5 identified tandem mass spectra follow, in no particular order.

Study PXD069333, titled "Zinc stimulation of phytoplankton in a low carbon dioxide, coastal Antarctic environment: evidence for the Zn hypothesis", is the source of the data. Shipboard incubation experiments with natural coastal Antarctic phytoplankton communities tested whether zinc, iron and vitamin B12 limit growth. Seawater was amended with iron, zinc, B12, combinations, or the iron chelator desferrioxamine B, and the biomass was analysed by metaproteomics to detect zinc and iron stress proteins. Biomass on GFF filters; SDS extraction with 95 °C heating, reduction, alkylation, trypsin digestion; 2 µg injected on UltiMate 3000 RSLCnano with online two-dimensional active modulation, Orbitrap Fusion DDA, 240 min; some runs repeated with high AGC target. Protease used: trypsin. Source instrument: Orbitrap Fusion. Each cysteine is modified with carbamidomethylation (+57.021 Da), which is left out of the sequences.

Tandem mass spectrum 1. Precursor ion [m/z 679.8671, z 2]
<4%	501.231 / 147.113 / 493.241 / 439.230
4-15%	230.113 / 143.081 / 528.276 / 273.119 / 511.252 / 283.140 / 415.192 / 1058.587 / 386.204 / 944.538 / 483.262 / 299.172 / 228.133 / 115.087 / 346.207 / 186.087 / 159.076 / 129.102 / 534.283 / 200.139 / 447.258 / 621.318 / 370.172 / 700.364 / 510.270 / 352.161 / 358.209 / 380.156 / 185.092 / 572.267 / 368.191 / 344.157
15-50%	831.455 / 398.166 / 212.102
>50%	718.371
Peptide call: AASANIIPSSTGAAK
Match probability: 99%
Modifications: none | Backbone bonds with an ion: 11 of 14
Assigned peaks:
ion	m/z
y1+	147.11
y4+	346.21
y5+	447.26
y6+	534.28
y7+	621.32
y8+	718.37
y9+	831.46
y10+	944.54
y11+	1058.59
b2+	143.08
b3+	230.11
b5+	415.19
b6+	528.28
y1-H2O+	129.10
y2-H2O+	200.14
y8-H2O+	700.36
b3-H2O+	212.10
b4-H2O+	283.14
b5-NH3+	398.17
b6-H2O+	510.27
b6-NH3+	511.25
a2+	115.09
int. AS	159.08
int. PS	185.09
int. AN	186.09
int. NI	228.13
int. SAN	273.12
int. ANI	299.17
int. ASAN	344.16
int. SANI	386.20
int. PSSTGA	501.23

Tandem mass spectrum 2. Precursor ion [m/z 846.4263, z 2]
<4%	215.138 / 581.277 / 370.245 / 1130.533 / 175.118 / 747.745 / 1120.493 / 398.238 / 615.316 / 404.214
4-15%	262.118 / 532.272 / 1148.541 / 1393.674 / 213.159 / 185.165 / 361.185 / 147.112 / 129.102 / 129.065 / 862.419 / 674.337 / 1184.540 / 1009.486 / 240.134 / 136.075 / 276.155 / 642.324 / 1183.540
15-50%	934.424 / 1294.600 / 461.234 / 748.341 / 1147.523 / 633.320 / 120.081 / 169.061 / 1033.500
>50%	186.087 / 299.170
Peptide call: GAIRFNVWDTAGQEK
Match probability: 99%
Modifications: none | Backbone bonds with an ion: 12 of 14
Assigned peaks:
ion	m/z
y1+	147.11
y2+	276.16
y3+	404.21
y4+	461.23
y5+	532.27
y6+	633.32
y7+	748.34
y8+	934.42
y9+	1033.50
y10+	1147.52
y11+	1294.60
b2+	129.07
y1-H2O+	129.10
y6-H2O+	615.32
int. GQ	186.09
int. FN	262.12
int. FNV	361.19
imm. F	120.08

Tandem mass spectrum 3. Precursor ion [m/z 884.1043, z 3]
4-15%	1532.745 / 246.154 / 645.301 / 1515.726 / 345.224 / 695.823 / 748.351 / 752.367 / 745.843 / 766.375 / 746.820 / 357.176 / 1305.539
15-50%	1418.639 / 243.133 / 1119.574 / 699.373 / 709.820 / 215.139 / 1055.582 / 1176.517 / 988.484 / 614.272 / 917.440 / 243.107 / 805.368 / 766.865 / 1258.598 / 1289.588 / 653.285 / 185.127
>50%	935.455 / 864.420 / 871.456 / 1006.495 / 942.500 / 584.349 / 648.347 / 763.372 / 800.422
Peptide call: IENQEGLDKFDEILAATDGVM[+15.9949]VAR
Match probability: 99%
Modifications: oxidation on M21 | Backbone bonds with an ion: 13 of 23
Assigned peaks:
ion	m/z
y2+	246.15
y3+	345.22
y6+	648.35
y7+	763.37
y8+	864.42
y9+	935.46
y10+	1006.50
y11+	1119.57
b2+	243.13
b3+	357.18
b5+	614.27
b11+	1289.59
b11++	645.30
b12+	1418.64
b12++	709.82
y6-CH4SO+	584.35
y7-CH4SO+	699.37
y8-CH4SO+	800.42
y9-CH4SO+	871.46
y9-H2O+	917.44
y10-CH4SO+	942.50
y10-H2O+	988.48
y11-CH4SO+	1055.58
b6-H2O+	653.29
a2+	215.14
int. LA	185.13
int. NQ	243.11

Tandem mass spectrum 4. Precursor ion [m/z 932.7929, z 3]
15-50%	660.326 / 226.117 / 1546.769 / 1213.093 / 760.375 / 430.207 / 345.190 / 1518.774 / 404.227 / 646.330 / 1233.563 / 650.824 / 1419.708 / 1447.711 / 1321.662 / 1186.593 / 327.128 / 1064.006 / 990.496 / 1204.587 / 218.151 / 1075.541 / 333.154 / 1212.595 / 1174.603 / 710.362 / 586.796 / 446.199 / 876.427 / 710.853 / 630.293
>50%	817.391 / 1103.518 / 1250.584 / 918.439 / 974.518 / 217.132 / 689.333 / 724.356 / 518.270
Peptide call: AGPFGQLFRPDNFVFGQTGAGNNWAK
Match probability: 99%
Modifications: none | Backbone bonds with an ion: 16 of 25
Assigned peaks:
ion	m/z
y2+	218.15
y3+	404.23
y4+	518.27
y6+	689.33
y7+	760.38
y8+	817.39
y9+	918.44
y11+	1103.52
y12+	1250.58
y22++	1212.60
b3+	226.12
b5+	430.21
b9+	974.52
b11+	1186.59
b12++	650.82
b13+	1447.71
b13++	724.36
b14+	1546.77
b18++	990.50
y12-NH3+	1233.56
a13+	1419.71
a14+	1518.77
int. PDN	327.13
int. FGQ	333.15
y22++ isotope	1213.09

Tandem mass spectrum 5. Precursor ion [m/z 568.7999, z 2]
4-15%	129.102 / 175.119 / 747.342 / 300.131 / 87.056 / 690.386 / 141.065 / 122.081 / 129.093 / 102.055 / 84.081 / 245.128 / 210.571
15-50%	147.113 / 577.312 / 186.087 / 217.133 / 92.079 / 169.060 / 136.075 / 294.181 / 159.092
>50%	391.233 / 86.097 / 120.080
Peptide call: ANNFLWPFK
Match probability: 99%
Modifications: none | Backbone bonds with an ion: 6 of 8
Assigned peaks:
ion	m/z
y1+	147.11
y2+	294.18
y3+	391.23
y4+	577.31
b2+	186.09
b3+	300.13
y1-H2O+	129.10
b2-NH3+	169.06
int. PF-CO	217.13
int. PF	245.13
imm. K-NH3	84.08
imm. L/I	86.10
imm. N	87.06
imm. F	120.08
imm. W	159.09